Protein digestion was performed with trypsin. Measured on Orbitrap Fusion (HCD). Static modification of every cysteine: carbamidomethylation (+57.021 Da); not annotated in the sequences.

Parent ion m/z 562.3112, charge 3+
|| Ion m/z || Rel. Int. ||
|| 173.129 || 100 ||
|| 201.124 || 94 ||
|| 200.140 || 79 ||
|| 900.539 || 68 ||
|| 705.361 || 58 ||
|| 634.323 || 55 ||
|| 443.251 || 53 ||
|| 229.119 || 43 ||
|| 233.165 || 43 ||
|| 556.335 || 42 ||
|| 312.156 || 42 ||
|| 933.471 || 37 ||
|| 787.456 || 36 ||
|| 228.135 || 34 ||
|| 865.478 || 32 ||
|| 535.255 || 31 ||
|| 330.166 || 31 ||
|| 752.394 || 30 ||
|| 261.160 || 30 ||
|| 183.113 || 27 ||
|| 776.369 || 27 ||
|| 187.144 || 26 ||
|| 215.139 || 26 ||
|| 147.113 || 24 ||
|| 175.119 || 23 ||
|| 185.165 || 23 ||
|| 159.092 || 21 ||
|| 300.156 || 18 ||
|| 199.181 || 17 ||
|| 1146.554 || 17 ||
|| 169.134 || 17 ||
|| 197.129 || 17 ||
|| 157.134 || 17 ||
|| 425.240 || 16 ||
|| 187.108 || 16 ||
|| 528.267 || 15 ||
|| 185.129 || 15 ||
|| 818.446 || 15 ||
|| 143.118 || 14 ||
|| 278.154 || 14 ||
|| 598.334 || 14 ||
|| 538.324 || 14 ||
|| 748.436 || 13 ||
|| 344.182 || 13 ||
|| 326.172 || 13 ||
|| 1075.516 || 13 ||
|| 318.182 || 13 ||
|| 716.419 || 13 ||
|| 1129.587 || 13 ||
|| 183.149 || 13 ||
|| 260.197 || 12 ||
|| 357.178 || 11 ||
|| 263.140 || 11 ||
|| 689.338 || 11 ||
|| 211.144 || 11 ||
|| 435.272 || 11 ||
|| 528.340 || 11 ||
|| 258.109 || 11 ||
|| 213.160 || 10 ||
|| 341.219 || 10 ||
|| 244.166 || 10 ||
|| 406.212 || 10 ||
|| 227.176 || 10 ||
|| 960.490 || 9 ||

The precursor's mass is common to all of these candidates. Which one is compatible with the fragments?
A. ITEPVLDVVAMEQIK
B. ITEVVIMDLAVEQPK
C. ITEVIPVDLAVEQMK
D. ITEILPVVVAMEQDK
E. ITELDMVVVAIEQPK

ITEVIPVDLAVEQMK, listed as C.

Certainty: confident, 99%
Peak identities: y1 = 147.113, a2 = 187.144, b2-H2O = 197.129, b2 = 215.139, y2 = 278.154, int DLA = 300.156, int PVD = 312.156, b3-H2O = 326.172, int TEV = 330.166, b3 = 344.182, int VEQ = 357.178, y3 = 406.212, b4-H2O = 425.240, b4 = 443.251, a5 = 528.340, y4 = 535.255, b5-H2O = 538.324, b5 = 556.335, y5 = 634.323, y6 = 705.361, y7 = 818.446, y8 = 933.471, y10 = 1129.587